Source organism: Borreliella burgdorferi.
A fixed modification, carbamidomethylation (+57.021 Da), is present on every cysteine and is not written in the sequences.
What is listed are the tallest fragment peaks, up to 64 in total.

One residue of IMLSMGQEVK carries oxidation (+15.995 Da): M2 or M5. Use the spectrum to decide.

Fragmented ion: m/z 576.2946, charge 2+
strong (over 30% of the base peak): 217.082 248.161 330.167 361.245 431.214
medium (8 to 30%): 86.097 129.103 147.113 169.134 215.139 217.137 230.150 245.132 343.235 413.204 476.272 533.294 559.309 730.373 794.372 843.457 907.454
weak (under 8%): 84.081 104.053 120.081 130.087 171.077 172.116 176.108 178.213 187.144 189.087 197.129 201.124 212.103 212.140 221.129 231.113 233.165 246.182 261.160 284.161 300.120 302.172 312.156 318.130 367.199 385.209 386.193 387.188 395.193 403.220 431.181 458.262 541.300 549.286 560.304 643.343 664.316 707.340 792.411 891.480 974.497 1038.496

The answer is M5, corresponding to IMLSM[+15.9949]GQEVK. The signal assigned to b2+ at 245.132, y7+ at 794.372 and y8+ at 907.454 is compatible with M5 and not with M2.

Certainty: confident, 99%
Fragment assignments:
84.08: immonium K-NH3
86.10: immonium L/I
104.05: immonium M
129.10: y1-H2O+
130.09: y1-NH3+
147.11: y1+
217.14: a2+
245.13: b2+
246.18: y2+
560.30: y5+
643.34: y6-CH4SO+
707.34: y6+
730.37: y7-CH4SO+
794.37: y7+
843.46: y8-CH4SO+
907.45: y8+
974.50: y9-CH4SO+
1038.50: y9+